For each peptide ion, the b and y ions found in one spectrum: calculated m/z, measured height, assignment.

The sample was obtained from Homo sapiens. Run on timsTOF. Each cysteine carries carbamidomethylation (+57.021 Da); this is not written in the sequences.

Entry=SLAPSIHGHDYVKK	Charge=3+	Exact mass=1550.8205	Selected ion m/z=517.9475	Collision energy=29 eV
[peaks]
(201.123) 100 (b2)
(275.208) 63 (y2)
(548.799) 71 (y9²⁺)
(640.841) 99 (y11²⁺)
(676.359) 62 (y12²⁺)
(846.447) 61 (y7)
$$$$

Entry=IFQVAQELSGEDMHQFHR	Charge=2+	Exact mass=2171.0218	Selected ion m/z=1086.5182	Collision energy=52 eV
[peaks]
(261.160) 39 (b2)
(312.178) 42 (y2)
(389.218) 40 (b3)
(459.246) 48 (y3)
(488.287) 32 (b4)
(559.324) 25 (b5)
(587.305) 34 (y4)
(687.382) 45 (b6)
(724.364) 14 (y5)
(816.425) 100 (b7)
(855.404) 37 (y6)
(929.509) 33 (b8)
(970.431) 15 (y7)
(1016.541) 25 (b9)
(1243.527) 39 (y10)
(1356.611) 32 (y11)
(1485.654) 30 (y12)
(1684.750) 28 (y14)
$$$$

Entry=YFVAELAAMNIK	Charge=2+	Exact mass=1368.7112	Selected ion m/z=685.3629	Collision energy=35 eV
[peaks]
(260.197) 92 (y2)
(311.139) 100 (b2)
(374.240) 68 (y3)
(410.207) 43 (b3)
(505.280) 53 (y4)
(576.317) 43 (y5)
(610.287) 40 (b5)
(647.354) 45 (y6)
(760.439) 65 (y7)
(794.408) 28 (b7)
(865.445) 59 (b8)
(889.481) 57 (y8)
(960.518) 54 (y9)
(1059.587) 82 (y10)
$$$$

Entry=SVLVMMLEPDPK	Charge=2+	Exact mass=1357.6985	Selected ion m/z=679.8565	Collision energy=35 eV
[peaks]
(300.192) 81 (b3)
(399.260) 42 (b4)
(456.245) 90 (y4)
(530.301) 71 (b5)
(585.288) 54 (y5)
(661.341) 57 (b6)
(698.372) 84 (y6)
(829.412) 27 (y7)
(960.453) 100 (y8)
(1059.521) 41 (y9)
(1172.605) 81 (y10)
$$$$

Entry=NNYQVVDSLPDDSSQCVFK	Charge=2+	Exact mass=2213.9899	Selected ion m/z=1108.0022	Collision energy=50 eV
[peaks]
(229.093) 75 (b2)
(520.215) 59 (b4)
(619.283) 100 (b5)
(681.339) 74 (y5)
(855.403) 50 (y7)
(1182.510) 49 (y10)
(1497.653) 56 (y13)
$$$$

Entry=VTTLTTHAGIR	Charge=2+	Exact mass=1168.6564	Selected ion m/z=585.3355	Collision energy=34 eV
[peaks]
(345.224) 59 (y3)
(416.262) 65 (y4)
(553.320) 53 (y5)
(617.350) 46 (b6)
(654.368) 53 (y6)
(754.409) 9 (b7)
(755.416) 91 (y7)
(868.500) 100 (y8)
(969.548) 72 (y9)
(1070.595) 73 (y10)
$$$$

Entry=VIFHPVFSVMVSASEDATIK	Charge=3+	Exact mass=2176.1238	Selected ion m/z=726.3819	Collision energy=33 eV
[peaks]
(361.245) 48 (y3)
(547.309) 51 (y5)
(628.847) 100 (b11²⁺)
(672.363) 70 (b12²⁺)
(676.351) 8 (y6)
(763.383) 47 (y7)
(834.420) 48 (y8)
(873.432) 60 (b16²⁺)
(921.452) 43 (y9)
(927.509) 54 (b8)
(959.474) 47 (b18²⁺)
(1020.521) 50 (y10)
(1026.577) 56 (b9)
(1151.561) 50 (y11)
(1157.618) 60 (b10)
(1256.686) 40 (b11)
$$$$

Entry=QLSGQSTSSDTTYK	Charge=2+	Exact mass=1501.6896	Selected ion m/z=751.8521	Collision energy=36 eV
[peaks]
(329.182) 91 (b3)
(386.203) 47 (b4)
(627.298) 70 (y5)
(714.330) 81 (y6)
(801.362) 37 (y7)
(989.442) 100 (y9)
(1117.501) 70 (y10)
(1174.522) 35 (y11)
$$$$

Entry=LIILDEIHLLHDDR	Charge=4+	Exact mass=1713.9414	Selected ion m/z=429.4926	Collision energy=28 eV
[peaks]
(290.146) 74 (y2)
(405.173) 61 (y3)
(453.233) 98 (y7²⁺)
(509.775) 57 (y8²⁺)
(542.232) 71 (y4)
(574.296) 100 (y9²⁺)
(631.810) 53 (y10²⁺)
(655.316) 62 (y5)
(688.352) 89 (y11²⁺)
(768.400) 84 (y6)
(905.459) 46 (y7)
(1018.543) 37 (y8)
$$$$

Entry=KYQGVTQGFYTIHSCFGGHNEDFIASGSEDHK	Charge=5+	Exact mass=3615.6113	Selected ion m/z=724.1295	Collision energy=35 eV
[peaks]
(284.172) 79 (y2)
(336.651) 31 (y6²⁺)
(380.167) 98 (y7²⁺)
(399.199) 21 (y3)
(415.686) 51 (y8²⁺)
(420.224) 39 (b3)
(477.246) 67 (b4)
(528.241) 43 (y4)
(576.314) 39 (b5)
(615.273) 41 (y5)
(637.314) 45 (b11²⁺)
(667.797) 59 (y12²⁺)
(672.295) 79 (y6)
(677.362) 44 (b6)
(724.818) 57 (y13²⁺)
(759.327) 94 (y7)
(762.386) 73 (b13²⁺)
(793.348) 47 (y14²⁺)
(805.420) 30 (b7)
(830.364) 30 (y8)
(862.442) 25 (b8)
(885.917) 25 (b15²⁺)
(943.448) 26 (y9)
(987.962) 100 (b17²⁺)
(1047.435) 55 (y19²⁺)
(1090.516) 14 (y10)
(1205.543) 41 (y11)
(1334.586) 14 (y12)
$$$$

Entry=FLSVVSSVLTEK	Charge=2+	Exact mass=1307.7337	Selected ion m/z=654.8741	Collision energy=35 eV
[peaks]
(261.160) 17 (b2)
(348.192) 63 (b3)
(447.260) 44 (b4)
(546.329) 72 (b5)
(589.356) 16 (y5)
(633.361) 81 (b6)
(819.461) 20 (b8)
(961.556) 64 (y9)
(1033.593) 28 (b10)
(1048.589) 100 (y10)
(1161.672) 30 (y11)
$$$$

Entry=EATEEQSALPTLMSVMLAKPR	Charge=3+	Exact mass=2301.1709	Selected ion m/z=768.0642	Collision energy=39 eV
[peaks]
(302.135) 65 (b3)
(431.177) 28 (b4)
(471.304) 41 (y4)
(516.788) 68 (y9²⁺)
(560.220) 48 (b5)
(573.330) 46 (y10²⁺)
(584.388) 57 (y5)
(672.381) 100 (y12²⁺)
(715.428) 88 (y6)
(728.923) 55 (y13²⁺)
(764.441) 66 (y14²⁺)
(775.310) 41 (b7)
(807.957) 57 (y15²⁺)
(814.497) 14 (y7)
(871.986) 88 (y16²⁺)
(901.529) 80 (y8)
(936.508) 63 (y17²⁺)
(959.432) 83 (b9)
(1032.569) 34 (y9)
(1145.653) 43 (y10)
(1246.701) 10 (y11)
(1343.754) 31 (y12)
$$$$